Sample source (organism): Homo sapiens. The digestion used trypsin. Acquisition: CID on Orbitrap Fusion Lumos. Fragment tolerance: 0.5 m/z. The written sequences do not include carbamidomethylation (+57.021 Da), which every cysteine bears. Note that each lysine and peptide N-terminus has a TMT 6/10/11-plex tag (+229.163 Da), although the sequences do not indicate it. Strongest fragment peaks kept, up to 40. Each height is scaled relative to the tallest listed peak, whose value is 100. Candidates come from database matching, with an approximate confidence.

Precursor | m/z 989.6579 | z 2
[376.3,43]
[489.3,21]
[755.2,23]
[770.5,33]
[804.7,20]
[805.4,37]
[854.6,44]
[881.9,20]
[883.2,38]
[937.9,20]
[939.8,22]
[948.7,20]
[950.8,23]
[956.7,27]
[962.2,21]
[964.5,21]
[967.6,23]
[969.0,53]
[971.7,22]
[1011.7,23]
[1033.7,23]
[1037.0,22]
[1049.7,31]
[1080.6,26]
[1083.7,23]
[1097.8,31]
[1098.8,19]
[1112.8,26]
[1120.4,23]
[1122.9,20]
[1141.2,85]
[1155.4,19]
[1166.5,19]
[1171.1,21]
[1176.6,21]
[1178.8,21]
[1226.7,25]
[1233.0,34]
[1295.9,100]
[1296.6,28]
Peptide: LLLGIDILQPAIIK
Confidence: highly likely
Monoisotopic mass: 1977.3008 Da; Precursor mass error: +0.2 ppm; Cleavages seen: 6 of 13; From protein: Fanconi anemia group D2 protein (FANCD2, Q9BXW9); Species: Homo sapiens; Neutral mass: 1977.301 Da; Order taken from the database: L1-D6, P10-I12
What each peak is: 376.3 [y1] | 489.3 [y2] | 770.5 [y5] | 854.6 [b6] | 967.6 [b7] | 1011.7 [y7] | 1080.6 [b8]